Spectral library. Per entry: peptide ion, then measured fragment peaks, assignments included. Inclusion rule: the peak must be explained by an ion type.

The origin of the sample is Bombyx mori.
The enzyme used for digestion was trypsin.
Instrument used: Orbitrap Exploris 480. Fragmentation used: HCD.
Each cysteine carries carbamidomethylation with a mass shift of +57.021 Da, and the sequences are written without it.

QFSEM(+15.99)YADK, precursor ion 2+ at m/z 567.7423
120.081 46 Imm-F
129.103 71 y1-H2O
130.087 46 y1-NH3
136.076 100 Imm-Y
147.113 77 y1
248.140 28 a2
262.140 42 y2
333.178 28 y3
496.241 76 y4
558.733 25 prec-H2O²⁺
579.280 18 y5-CH4SO
643.278 23 y5
795.355 41 y7-CH4SO
859.353 38 y7
Confidence: high, 99%

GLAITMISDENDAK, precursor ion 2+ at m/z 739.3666
157.134 25 int(LA-CO)
171.113 59 b2
185.129 10 int(LA)
197.129 17 int(IT-H2O)
205.101 5 int(TM-CO)
215.139 8 int(IT)
218.151 12 y2
233.096 9 int(TM)
242.151 100 b3
286.179 8 int(AIT)
327.241 11 a4
333.177 6 y3
355.236 6 b4
447.222 15 y4
569.312 7 b6-H2O
576.264 17 y5
587.326 5 b6
674.259 6 y6-NH3
691.292 13 y6
778.324 64 y7
891.409 50 y8
1022.449 43 y9
1105.480 5 y10-H2O
1106.484 5 y10-H2O iso1
1123.498 86 y10
1236.584 13 y11
1307.625 7 y12
Confidence: high, 99%

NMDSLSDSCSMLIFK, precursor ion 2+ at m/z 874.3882
173.129 10 int(SL-CO)
201.124 9 int(SL)
203.067 14 int(DS)
218.096 91 a2
229.065 33 b2-NH3
246.091 85 b2
294.182 58 y2
316.097 9 int(MDS-H2O)
334.107 10 int(MDS)
344.092 20 b3-NH3
361.118 34 b3
407.267 30 y3
430.138 29 b4-H2O
431.124 10 b4-NH3
448.149 29 b4
520.352 24 y4
651.395 10 y5
738.426 15 y6
898.453 19 y7
985.488 37 y8
1100.518 33 y9
1187.547 100 y10
1300.635 26 y11
1387.668 27 y12
1502.690 39 y13
Confidence: high, 99%

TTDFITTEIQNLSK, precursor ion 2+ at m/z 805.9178
175.108 37 a2
185.093 31 b2-H2O
203.103 37 b2
215.140 9 int(IT)
217.083 9 int(TD)
228.135 10 int(NL)
234.146 16 y2
235.108 23 int(DF-CO)
243.110 9 int(QN)
263.103 17 int(DF)
300.120 44 b3-H2O
314.137 10 int(TTE-H2O)
318.130 95 b3
332.146 11 int(TTE)
356.193 13 int(IQN)
364.151 10 int(TDF)
437.203 45 a4
444.246 9 y4-NH3
445.233 10 int(ITTE)
447.188 13 b4-H2O
461.274 27 y4
465.198 40 b4
560.272 10 b5-H2O
571.321 9 y5-H2O
572.310 20 y5-NH3
589.328 32 y5
702.413 28 y6
831.458 16 y7
932.514 35 y8
1033.555 100 y9
1146.639 37 y10
1293.716 9 y11
1408.734 17 y12
Confidence: high, 99%